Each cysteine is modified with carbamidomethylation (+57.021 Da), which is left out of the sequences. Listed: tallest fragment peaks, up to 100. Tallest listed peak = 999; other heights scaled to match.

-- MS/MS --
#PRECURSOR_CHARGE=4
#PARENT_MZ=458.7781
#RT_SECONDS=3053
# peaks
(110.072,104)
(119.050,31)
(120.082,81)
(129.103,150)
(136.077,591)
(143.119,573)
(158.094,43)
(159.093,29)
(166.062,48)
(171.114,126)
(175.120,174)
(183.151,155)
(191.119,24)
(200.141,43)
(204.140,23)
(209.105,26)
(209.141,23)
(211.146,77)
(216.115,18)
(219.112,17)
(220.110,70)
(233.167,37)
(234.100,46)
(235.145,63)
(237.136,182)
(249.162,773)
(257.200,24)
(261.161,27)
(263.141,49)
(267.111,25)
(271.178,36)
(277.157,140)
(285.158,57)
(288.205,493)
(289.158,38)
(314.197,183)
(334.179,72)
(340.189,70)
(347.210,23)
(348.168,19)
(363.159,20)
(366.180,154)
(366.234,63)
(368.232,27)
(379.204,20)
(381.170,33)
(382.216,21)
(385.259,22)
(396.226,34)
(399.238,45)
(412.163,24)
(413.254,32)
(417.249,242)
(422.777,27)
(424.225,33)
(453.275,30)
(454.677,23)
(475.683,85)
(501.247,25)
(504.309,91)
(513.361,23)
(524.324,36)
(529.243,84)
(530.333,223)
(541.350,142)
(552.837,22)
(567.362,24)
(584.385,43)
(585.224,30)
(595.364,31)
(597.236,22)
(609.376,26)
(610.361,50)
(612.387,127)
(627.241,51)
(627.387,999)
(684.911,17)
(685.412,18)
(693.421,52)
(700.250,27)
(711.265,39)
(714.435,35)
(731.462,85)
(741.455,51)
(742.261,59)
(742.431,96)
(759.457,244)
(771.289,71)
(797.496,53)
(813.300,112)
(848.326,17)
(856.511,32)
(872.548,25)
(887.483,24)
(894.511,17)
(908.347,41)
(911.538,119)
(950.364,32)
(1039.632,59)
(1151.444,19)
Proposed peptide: AVYIFAKKNGIPLELR - 99%
PTMs: none
Molecular formula: C87H142N22O21
Theoretical neutral mass: 1831.0720 Da
Explained intensity: 66%
Bond coverage: 11 of 15
Neutral mass: 1831.083 Da
Order not shown by the fragments: A1-V2, F5-K7, G10-I11
Peaks accounted for:
175.120  y1
288.205  y2
417.249  y3
530.333  y4
627.387  y5
314.197  y5 2+
797.496  y7
911.538  y8
1039.632  y9
693.421  y12 2+
171.114  b2
334.179  b3
158.094  y1-NH3
271.178  y2-NH3
399.238  y3-H2O
609.376  y5-H2O
610.361  y5-NH3
894.511  y8-NH3
684.911  y12-NH3 2+
741.455  y13-NH3 2+
143.119  a2
183.151  internal IP-CO
191.119  internal FA-CO
200.141  internal AK
211.146  internal IP
219.112  internal FA
233.167  internal IF-CO
235.145  internal VY-CO
249.162  internal YI-CO
257.200  internal KK
261.161  internal IF
263.141  internal VY
277.157  internal YI
285.158  internal NGI
340.189  internal PLE
347.210  internal FAK
413.254  internal KNGI
424.225  internal YIF
453.275  internal IPLE
120.082  F immonium
136.077  Y immonium
685.412  y12-NH3 2+ iso1

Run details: The biological material was derived from Homo sapiens. Digestion: trypsin. Precursor fragmentation: HCD.